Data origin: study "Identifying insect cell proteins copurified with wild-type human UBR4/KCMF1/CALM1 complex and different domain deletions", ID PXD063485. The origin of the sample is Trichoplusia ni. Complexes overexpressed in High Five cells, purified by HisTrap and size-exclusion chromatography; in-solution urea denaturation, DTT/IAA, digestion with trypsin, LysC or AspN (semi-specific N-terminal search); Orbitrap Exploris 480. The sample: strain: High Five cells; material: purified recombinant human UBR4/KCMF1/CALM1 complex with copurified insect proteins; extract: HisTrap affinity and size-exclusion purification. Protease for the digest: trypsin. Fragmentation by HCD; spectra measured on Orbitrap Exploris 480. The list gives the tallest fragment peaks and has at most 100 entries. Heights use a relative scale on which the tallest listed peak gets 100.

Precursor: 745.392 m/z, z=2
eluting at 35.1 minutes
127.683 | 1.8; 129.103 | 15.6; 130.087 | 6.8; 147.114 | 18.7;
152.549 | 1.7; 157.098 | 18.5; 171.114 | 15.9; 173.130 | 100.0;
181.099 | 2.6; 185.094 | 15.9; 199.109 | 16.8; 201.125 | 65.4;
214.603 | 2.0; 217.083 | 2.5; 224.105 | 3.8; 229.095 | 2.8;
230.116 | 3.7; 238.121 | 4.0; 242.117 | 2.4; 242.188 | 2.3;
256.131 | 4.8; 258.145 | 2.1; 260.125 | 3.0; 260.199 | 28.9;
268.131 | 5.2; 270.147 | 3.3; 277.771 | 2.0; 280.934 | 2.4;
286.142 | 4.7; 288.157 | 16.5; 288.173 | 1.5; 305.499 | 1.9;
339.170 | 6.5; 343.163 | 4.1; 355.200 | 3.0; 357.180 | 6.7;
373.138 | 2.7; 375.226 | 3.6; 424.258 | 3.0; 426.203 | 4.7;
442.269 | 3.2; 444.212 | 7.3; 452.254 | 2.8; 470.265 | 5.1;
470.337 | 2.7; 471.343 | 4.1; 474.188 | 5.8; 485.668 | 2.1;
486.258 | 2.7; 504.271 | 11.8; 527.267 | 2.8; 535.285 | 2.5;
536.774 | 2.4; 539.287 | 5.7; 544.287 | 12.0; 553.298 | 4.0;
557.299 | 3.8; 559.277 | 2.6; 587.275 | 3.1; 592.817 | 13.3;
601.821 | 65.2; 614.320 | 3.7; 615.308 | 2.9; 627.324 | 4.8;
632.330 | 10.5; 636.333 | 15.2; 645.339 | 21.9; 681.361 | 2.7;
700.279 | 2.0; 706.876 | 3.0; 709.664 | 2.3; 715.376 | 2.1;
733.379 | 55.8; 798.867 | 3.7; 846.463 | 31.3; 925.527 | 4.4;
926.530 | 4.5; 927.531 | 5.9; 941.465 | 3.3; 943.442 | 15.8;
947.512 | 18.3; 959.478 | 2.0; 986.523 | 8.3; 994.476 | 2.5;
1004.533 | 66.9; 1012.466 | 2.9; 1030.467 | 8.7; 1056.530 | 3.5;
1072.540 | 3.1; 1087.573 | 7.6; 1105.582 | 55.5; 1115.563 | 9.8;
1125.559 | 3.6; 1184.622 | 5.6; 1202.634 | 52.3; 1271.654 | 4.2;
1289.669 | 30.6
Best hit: SISPTGTITQEDIK (high, 99%)
Modifications: none
Calculated monoisotopic mass: 1488.7672 Da
Intensity explained: 84%
Backbone bonds with an ion: 12 of 13
Protein: Rho GTPase-activating protein 190 isoform X1 (LOC113498072, A0A7E5VZJ4)
Position in protein: 530-543
Observed mass: 1488.769 Da
Fragment matches:
y1	147.114
y2	260.199
y3	375.226
y4	504.271
y5	632.330
y6	733.379
y7	846.463
y8	947.512
y9	1004.533
y10	1105.582
y10^2+	553.298
y11	1202.634
y11^2+	601.821
y12	1289.669
y12^2+	645.339
b2	201.125
b3	288.157
b5	486.258
b10	986.523
b11	1115.563
y1-18	129.103
y1-17	130.087
y2-18	242.188
y5-18	614.320
y5-17	615.308
y10-18	1087.573
y10-18^2+	544.287
y11-18	1184.622
y11-18^2+	592.817
y12-18	1271.654
y12-18^2+	636.333
b3-18	270.147
a2	173.130
int. SP-28	157.098
int. PT-28	171.114
int. PT-18	181.099
int. SP	185.094
int. PT	199.109
int. TQ	230.116
int. PTG-18	238.121
int. TGT-18	242.117
int. PTG	256.131
int. TGT	260.125
int. SPT-18	268.131
int. SPT	286.142
int. SPTG	343.163
int. PTGT	357.180
int. QED	373.138
int. PTGTI	470.265
int. TQED	474.188